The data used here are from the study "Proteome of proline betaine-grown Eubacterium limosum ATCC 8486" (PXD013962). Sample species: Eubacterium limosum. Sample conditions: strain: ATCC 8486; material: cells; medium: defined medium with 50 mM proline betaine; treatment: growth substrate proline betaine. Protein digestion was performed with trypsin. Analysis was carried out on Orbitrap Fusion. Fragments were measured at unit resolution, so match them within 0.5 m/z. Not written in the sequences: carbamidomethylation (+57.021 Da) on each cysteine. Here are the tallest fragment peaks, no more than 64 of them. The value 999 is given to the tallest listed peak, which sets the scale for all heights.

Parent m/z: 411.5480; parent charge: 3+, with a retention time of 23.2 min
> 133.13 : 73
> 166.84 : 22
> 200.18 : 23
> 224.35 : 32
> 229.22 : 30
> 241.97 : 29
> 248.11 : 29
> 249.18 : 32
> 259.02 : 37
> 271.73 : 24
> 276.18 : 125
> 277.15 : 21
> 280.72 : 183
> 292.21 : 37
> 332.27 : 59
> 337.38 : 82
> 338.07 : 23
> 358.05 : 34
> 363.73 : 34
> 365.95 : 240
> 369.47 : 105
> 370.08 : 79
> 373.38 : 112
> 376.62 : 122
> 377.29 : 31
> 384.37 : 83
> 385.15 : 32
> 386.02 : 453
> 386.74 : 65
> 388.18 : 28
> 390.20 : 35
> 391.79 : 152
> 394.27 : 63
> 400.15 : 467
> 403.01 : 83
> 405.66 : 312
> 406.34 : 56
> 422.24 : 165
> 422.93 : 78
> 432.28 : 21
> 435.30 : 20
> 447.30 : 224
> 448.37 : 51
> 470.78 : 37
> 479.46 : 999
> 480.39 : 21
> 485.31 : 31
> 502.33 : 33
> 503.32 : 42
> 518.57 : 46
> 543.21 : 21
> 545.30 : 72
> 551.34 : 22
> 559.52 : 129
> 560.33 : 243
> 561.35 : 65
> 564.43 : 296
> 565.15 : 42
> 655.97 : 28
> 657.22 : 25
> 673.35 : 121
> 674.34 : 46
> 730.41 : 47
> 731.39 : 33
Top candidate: DCNLGLLDGKK
Estimated probability: 99%
Lower-ranked matches: nothing close
Mods: only the fixed ones
Molecular formula: C51H89N15O18S
Theoretical neutral mass: 1231.6231 Da
Precursor mass error: -0.7 ppm
Matched intensity: 50%
Cleavages seen: 6 of 10
Protein's organism: Eubacterium limosum
Measured neutral mass: 1231.622 Da
Identified fragments: y3 at 332.27, y4 at 447.30, y7 at 730.41, y7 2+ at 365.95, y8 2+ at 422.24, y9 2+ at 479.46, y10 2+ at 559.52, y10 3+ at 373.38, b2 at 276.18, b3 at 390.20, b4 at 503.32, a2 at 248.11, y5 2+ or b5 2+ at 280.72, y6 2+ or b6 2+ at 337.38, y5 or b5 at 560.33, b6 or y6 at 673.35, p-H2O 3+ at 405.66, y4 isotope at 448.37